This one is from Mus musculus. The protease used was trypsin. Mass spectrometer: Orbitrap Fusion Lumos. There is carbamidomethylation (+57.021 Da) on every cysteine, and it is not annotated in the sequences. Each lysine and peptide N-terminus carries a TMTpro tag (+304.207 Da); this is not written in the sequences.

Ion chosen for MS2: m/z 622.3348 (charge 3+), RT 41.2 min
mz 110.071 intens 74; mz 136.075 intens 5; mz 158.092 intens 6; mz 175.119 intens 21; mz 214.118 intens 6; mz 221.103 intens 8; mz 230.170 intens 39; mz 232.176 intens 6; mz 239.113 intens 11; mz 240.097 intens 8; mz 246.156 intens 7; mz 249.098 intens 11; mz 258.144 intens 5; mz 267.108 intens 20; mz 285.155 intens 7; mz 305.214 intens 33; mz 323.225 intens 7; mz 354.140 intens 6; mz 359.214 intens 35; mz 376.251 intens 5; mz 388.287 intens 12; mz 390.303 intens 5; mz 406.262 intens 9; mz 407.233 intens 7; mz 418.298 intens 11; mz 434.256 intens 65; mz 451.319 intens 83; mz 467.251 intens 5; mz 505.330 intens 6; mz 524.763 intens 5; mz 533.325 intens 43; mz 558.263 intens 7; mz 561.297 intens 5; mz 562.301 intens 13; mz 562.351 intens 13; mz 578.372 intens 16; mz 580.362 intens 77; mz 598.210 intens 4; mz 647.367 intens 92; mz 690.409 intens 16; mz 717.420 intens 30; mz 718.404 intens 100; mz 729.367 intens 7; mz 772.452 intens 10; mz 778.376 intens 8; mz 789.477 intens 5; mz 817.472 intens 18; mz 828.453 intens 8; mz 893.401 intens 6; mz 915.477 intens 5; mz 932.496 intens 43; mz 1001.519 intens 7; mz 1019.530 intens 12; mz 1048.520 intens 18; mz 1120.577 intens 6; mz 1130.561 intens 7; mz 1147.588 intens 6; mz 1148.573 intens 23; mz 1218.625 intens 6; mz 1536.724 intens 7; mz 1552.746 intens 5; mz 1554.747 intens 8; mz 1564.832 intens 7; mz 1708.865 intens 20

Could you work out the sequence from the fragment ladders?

The precursor at m/z 622.3348, charge 3+, has a neutral mass of 1863.983 Da.

y-ion ladder, read starting at the C-terminus, from H2O plus a proton (19.018):
y1 451.319: +432.301 = K(+304.21)
y2 580.362: +129.043 = E
y3 717.420: +137.058 = H
y(n) 1048.520: +331.100 = a stretch that the mass alone does not identify
y(n) 1147.588: +99.068 = V
y(n) 1218.625: +71.037 = A
Step from the final y ion to the whole peptide (MH+): 646.36 = a stretch that the mass alone does not identify

The b series goes from the N-terminus, and its starting value is a proton (1.007):
b1 434.256: +433.249 = E with the terminal +304.21
b2 533.325: +99.069 = V
b3 647.367: +114.042 = N
b4 718.404: +71.037 = A
b5 817.472: +99.068 = V
b6 932.496: +115.024 = D
b7 1019.530: +87.034 = S
b8 1148.573: +129.043 = E
Final b -> MH+ less water: 698.41 = a stretch that the mass alone does not identify

Result: EVNAVDSEHEK, 1863.982 Da (calculated).

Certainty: 99%
Fragment matches: 451.319 = y1 | 580.362 = y2 | 717.420 = y3 | 359.214 = y3^2+ | 467.251 = y5^2+ | 1048.520 = y6 | 524.763 = y6^2+ | 1147.588 = y7 | 1218.625 = y8 | 434.256 = b1 | 533.325 = b2 | 647.367 = b3 | 718.404 = b4 | 817.472 = b5 | 932.496 = b6 | 1019.530 = b7 | 1148.573 = b8 | 562.351 = y2-H2O | 828.453 = y4-H2O | 915.477 = b6-NH3 | 1001.519 = b7-H2O | 1130.561 = b8-H2O | 406.262 = a1 | 505.330 = a2 | 690.409 = a4 | 789.477 = a5 | 1120.577 = a8 | 214.118 = internal VN | 239.113 = internal EH-CO | 249.098 = internal EH-H2O | 267.108 = internal EH | 285.155 = internal VNA | 354.140 = internal SEH | 110.071 = imm(H) | 305.214 = whole tag